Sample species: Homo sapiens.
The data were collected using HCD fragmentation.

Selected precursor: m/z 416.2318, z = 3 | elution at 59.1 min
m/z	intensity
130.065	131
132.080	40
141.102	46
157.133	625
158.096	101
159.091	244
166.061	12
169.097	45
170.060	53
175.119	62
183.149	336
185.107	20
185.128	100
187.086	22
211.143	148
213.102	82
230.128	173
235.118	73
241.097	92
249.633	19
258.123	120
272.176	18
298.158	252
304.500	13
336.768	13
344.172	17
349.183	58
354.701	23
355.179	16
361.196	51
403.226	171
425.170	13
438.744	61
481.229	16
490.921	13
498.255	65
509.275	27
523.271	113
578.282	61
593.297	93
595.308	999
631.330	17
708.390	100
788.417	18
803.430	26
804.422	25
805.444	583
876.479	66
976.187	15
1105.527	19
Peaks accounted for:
- 595.31: y4
- 157.13: a2
- 805.44: y6
- 183.15: int(PL-CO)
- 298.16: y4++
- 159.09: Imm-W
- 230.13: int(WA-CO)
- 403.23: y6++
- 211.14: int(PL)
- 258.12: int(WA)
- 523.27: y8-NH3++
- 708.39: y5
- 185.13: b2
- 235.12: int(PH)
- 876.48: y7
- 498.26: y3
- 175.12: y1
- 438.74: y7++
- 578.28: y4-NH3
- 361.20: y2
- 141.10: int(AP-CO)
- 169.10: int(AP)
- 354.70: y5++
- 249.63: y3++
- 788.42: y6-NH3
- 344.17: y2-NH3
- 631.33: int(PLPHW)
- 481.23: y3-NH3
Sequence: AIWAPLPHWR, 0.99
Mods: none
Chemical formula: C62H87N17O11
Error: -2.8 ppm
Protein: Putative uncharacterized protein CDRT15P3 (CDRT15P3, P0DPF6)
Protein's organism: Homo sapiens
Observed mass: 1245.674 Da
Stretches of unproven order: A1-I2